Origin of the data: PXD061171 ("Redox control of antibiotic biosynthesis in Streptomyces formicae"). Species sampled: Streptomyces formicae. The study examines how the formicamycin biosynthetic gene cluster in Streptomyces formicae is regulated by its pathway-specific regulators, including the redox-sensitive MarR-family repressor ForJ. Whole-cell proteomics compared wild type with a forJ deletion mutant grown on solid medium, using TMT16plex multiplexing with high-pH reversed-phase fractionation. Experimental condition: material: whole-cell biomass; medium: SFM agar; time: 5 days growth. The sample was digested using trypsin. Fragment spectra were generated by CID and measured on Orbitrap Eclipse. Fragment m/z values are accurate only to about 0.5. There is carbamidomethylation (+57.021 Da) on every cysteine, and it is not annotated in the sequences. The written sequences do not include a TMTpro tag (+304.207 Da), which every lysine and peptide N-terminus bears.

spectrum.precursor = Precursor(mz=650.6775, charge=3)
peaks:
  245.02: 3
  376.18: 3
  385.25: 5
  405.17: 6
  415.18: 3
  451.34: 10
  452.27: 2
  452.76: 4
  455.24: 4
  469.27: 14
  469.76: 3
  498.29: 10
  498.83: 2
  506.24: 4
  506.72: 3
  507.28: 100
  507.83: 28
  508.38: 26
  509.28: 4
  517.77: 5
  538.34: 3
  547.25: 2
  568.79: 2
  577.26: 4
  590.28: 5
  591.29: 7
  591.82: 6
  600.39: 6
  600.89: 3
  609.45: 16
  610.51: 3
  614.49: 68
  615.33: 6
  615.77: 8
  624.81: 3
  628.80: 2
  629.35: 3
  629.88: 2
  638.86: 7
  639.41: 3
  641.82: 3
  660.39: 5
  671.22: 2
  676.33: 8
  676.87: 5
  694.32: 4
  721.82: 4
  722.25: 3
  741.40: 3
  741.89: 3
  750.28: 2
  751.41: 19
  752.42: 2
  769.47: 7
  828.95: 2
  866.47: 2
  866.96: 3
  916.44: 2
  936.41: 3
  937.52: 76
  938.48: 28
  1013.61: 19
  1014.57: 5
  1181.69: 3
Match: AGNFGWPFCTGK
Posterior probability: 0.99
Mods: only the fixed ones
Elemental formula: C78[13C]14H134N18[15N]4O22S
Precursor error: -0.4 ppm
Intensity explained: 62%
Organism: Streptomyces formicae
Stretches of unproven order: A1-N3
Assigned peaks: 451.34 [y1 +K], 508.38 [y2 +G], 609.45 [y3 +T], 769.47 [y4 +C], 385.25 [y4 2+], 916.44 [y5 +F], 1013.61 [y6 +P], 507.28 [y6 2+], 600.39 [y7 2+ +W], 628.80 [y8 2+ +G], 547.25 [b3 +AGN], 694.32 [b4 +F], 751.41 [b5 +G], 937.52 [b6 +W], 469.27 [b6 2+], 517.77 [b7 2+ +P], 1181.69 [b8 +F], 498.29 [y6-H2O 2+], 676.33 [b4-H2O], 452.27 [y1 13C], 509.28 [y2 13C], 610.51 [y3 13C], 938.48 [b6 13C], 1014.57 [y6 13C]